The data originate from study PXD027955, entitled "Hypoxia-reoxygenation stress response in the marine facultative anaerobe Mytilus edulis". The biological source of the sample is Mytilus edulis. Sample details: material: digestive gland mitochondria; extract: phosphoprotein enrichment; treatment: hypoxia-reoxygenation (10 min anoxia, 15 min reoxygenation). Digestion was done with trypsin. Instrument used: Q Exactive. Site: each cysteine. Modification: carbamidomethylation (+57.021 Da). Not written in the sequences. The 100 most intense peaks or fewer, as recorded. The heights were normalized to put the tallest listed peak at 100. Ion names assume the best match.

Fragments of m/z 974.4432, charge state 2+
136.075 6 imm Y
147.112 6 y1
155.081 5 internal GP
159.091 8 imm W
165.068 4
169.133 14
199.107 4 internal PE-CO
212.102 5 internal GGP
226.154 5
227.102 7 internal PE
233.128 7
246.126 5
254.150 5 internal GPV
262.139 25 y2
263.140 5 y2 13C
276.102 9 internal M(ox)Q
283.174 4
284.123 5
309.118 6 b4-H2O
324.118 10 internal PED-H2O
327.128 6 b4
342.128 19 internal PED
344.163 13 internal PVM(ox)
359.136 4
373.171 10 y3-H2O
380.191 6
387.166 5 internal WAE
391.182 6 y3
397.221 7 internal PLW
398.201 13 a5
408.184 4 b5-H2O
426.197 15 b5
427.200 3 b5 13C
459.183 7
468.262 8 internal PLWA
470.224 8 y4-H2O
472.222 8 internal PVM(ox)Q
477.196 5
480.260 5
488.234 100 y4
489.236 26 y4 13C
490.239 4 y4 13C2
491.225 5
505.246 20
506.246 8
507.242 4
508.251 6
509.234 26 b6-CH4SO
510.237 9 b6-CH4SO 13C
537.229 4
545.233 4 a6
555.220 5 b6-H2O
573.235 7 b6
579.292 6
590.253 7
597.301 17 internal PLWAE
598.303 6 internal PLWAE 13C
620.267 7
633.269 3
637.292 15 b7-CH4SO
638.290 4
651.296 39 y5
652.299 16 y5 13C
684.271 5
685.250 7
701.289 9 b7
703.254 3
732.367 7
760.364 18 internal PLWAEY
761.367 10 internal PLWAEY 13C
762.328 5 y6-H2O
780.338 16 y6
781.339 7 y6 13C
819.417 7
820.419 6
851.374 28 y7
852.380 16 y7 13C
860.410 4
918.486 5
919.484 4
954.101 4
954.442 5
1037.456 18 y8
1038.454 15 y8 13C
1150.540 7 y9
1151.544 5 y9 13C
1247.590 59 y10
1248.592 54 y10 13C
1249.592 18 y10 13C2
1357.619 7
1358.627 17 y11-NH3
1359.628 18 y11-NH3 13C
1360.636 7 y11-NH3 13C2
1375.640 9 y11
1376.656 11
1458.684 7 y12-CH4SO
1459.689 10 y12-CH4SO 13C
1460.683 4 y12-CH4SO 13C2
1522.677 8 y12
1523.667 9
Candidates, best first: {"N(deam)GGPVM(ox)QPLWAEYPEDK": "high, 98%"}
Precursor mass error: -0.1 ppm; Matched intensity: 79%; Bonds covered: 13 of 16; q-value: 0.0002; From protein: Glucosidase II subunit alpha (MEDL_10364, A0A8S3QER1); Protein positions: 692-708; Species: Mytilus edulis